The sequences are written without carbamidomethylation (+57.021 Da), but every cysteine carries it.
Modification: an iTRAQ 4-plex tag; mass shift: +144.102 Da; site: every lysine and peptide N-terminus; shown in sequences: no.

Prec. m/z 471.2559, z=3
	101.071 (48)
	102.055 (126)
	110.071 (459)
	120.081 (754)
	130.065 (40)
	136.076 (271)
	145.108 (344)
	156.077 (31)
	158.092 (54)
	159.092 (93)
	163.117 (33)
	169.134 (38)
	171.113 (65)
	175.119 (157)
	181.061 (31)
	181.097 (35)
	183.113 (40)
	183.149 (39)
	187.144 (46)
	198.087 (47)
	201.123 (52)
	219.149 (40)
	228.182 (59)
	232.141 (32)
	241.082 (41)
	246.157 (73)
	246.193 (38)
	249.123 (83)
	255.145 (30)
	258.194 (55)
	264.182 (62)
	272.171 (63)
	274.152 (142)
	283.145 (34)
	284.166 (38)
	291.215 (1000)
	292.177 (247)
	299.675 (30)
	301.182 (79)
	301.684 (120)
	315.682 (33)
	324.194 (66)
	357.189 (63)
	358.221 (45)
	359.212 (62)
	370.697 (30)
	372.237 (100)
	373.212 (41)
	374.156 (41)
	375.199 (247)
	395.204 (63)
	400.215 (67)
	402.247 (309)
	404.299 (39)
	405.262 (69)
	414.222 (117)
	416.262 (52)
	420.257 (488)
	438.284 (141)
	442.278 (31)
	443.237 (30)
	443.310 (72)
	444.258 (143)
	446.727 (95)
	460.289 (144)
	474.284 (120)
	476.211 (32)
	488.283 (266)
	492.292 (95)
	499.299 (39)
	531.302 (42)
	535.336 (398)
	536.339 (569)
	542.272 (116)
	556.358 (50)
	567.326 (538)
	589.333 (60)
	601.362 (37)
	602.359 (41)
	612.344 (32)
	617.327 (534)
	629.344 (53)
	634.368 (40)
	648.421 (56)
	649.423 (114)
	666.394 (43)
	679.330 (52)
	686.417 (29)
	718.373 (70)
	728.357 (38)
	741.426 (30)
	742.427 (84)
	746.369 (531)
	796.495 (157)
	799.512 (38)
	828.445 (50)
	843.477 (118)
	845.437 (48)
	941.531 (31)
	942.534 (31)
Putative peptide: ETLEEVFEK [near certain, 99%]
Modified residues: only the fixed ones
Calculated mass: 1410.7486 Da
Intensity explained: 48%
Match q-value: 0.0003
From protein: Nucleolin (Ncl, P09405)
Observed mass: 1410.746 Da
Peaks accounted for: 102.055 (imm. E) | 120.081 (imm. F) | 145.108 (intact tag) | 246.157 (a1+) | 274.152 (b1+) | 284.166 (y3++) | 291.215 (y1+) | 357.189 (b2-H2O+) | 375.199 (b2+) | 402.247 (y2-H2O+) | 420.257 (y2+) | 460.289 (a3+) | 488.283 (b3+) | 567.326 (y3+) | 589.333 (a4+) | 617.327 (b4+) | 666.394 (y4+) | 718.373 (a5+) | 728.357 (b5-H2O+) | 746.369 (b5+) | 845.437 (b6+)

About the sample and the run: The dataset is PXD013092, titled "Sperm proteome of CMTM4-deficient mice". Organism of origin: Mus musculus. Recorded for this sample: material: sperm; itraq mix: Cmtm4 knockout and wild type. Proteins were cut into peptides with trypsin. Analysis was carried out on Q Exactive.